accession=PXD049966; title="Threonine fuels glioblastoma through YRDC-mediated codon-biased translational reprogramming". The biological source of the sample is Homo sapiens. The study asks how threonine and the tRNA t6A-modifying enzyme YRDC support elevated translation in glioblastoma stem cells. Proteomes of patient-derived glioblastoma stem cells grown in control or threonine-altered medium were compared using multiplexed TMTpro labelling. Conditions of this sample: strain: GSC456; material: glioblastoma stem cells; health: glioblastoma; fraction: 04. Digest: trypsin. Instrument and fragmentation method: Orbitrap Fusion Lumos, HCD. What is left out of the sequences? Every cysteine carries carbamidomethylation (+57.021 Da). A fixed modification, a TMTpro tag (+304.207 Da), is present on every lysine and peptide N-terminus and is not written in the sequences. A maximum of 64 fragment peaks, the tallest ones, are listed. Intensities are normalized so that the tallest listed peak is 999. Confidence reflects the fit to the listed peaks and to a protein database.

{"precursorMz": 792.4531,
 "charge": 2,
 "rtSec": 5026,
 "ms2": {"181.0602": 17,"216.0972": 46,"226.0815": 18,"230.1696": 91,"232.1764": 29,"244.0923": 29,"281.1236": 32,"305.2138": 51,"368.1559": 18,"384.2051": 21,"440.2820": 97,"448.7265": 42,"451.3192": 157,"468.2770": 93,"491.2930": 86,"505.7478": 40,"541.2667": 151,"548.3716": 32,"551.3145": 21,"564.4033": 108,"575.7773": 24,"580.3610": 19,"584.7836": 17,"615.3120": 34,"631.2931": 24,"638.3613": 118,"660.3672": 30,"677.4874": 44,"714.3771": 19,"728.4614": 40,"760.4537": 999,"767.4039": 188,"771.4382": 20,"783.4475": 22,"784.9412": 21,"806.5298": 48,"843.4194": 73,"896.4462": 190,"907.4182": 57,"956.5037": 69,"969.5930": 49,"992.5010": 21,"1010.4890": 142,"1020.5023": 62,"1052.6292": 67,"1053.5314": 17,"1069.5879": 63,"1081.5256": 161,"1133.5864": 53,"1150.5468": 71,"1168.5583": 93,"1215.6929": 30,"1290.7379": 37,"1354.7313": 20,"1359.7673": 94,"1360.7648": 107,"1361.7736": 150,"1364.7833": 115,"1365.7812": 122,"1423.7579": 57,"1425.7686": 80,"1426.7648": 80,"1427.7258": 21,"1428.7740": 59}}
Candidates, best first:
- YM[Oxidation]YELLK | fair
- YM[Oxidation]YEILK | speculative
Assignments for the leading candidate: tag ion 305.2138; a1 440.2820; y1 451.3192; b1 468.2770; b2-CH4SO 551.3145; y2 564.4033; b2 615.3120; y3 677.4874; b3-CH4SO 714.3771; precursor-CH4SO++ 760.4537; precursor-H2O++ 783.4475; y4 806.5298; b4-CH4SO 843.4194; b4 907.4182; b5-CH4SO 956.5037; y5 969.5930; a5 992.5010; b5 1020.5023; y6-CH4SO 1052.6292; b6-CH4SO 1069.5879; b6 1133.5864